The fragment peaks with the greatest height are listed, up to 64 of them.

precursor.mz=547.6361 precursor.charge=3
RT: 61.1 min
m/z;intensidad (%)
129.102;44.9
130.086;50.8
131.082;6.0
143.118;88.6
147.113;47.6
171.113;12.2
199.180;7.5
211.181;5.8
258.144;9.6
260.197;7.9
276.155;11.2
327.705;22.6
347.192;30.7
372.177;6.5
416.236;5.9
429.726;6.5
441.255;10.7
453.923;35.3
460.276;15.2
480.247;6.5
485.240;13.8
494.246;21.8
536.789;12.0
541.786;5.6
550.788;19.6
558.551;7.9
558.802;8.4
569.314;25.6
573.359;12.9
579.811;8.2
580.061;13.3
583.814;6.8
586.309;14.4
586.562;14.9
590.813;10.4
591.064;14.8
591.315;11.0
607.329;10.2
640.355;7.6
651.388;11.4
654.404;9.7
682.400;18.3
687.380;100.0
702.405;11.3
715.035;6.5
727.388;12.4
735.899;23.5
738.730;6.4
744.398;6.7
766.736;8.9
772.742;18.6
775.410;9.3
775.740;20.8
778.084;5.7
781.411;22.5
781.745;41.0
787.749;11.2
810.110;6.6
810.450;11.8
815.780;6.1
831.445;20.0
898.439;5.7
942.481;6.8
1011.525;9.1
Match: GINRQLQEELIAEK 99%
Formula: C70H121N21O24; Theoretical neutral mass: 1639.8893 Da; Error: -1.7 ppm; Protein: Unconventional myosin-Va isoform X1 (LOC113499869, A0A7E5W6V9); Residues: 1304-1317; Species: Trichoplusia ni; Observed mass: 1639.886 Da; Order not shown by the fragments: G1-I2, N3-R4
Peak identities:
ion	m/z
y1-H2O	129.10
y1-NH3	130.09
a2	143.12
y1	147.11
b2	171.11
y2-H2O	258.14
y2	276.16
y3	347.19
EEL internal	372.18
b4	441.26
y4	460.28
b5	569.31
y5	573.36
b10++	591.32
a6	654.40
b6	682.40
y6	702.41
y12-NH3++	727.39
y12++	735.90
b7	810.45
y7	831.45
y8-NH3	942.48

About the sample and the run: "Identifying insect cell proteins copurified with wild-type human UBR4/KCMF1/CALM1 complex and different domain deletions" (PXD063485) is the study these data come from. Origin (species): Trichoplusia ni. Conditions of this sample: strain: High Five cells; material: purified recombinant human UBR4/KCMF1/CALM1 complex with copurified insect proteins; extract: HisTrap affinity and size-exclusion purification. The proteins had been digested by trypsin. Mass spectrometer: Orbitrap Exploris 480. Fragmentation method: HCD.